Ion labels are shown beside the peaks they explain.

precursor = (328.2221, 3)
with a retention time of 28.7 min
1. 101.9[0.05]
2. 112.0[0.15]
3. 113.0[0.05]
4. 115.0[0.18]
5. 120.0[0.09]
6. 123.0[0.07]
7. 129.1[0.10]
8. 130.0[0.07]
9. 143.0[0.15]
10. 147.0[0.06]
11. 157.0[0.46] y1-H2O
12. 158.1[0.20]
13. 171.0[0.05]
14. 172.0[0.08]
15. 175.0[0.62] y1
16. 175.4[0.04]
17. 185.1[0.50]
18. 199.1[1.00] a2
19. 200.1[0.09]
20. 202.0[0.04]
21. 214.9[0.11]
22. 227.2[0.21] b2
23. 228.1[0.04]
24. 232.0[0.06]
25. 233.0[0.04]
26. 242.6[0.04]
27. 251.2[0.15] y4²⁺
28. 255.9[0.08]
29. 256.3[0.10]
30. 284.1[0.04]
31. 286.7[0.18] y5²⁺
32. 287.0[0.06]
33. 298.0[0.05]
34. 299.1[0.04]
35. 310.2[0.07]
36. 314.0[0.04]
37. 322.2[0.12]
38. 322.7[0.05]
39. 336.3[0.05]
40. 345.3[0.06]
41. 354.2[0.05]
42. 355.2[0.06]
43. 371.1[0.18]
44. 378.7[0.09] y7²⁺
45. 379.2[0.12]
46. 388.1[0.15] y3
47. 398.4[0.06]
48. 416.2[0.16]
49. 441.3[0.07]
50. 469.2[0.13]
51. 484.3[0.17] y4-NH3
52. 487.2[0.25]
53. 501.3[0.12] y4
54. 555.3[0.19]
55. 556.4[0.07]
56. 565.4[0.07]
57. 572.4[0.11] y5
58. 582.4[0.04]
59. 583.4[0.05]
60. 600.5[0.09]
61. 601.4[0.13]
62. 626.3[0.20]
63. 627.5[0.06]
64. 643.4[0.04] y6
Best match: LLLAALGRR (prob. 99%)
Modifications: none
Formula: C44H83N15O10
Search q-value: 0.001
Source protein: DNA-directed RNA polymerase II subunit RPB2 (POLR2B, P30876)
Residues: 372-380
Taxon: Homo sapiens
Residues the ladder does not order: G7-R8

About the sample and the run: This one is from Homo sapiens. The sample: strain: U2OS; material: cell lysate immunoprecipitate; treatment: neocarzinostatin; time: 30 min; antibody: S2P-RNAPII; extract: immunoprecipitation, on-bead digestion. enzyme=trypsin. Run on Orbitrap Fusion Lumos, fragmented with HCD. MS2 resolution: low (0.5 m/z tolerance).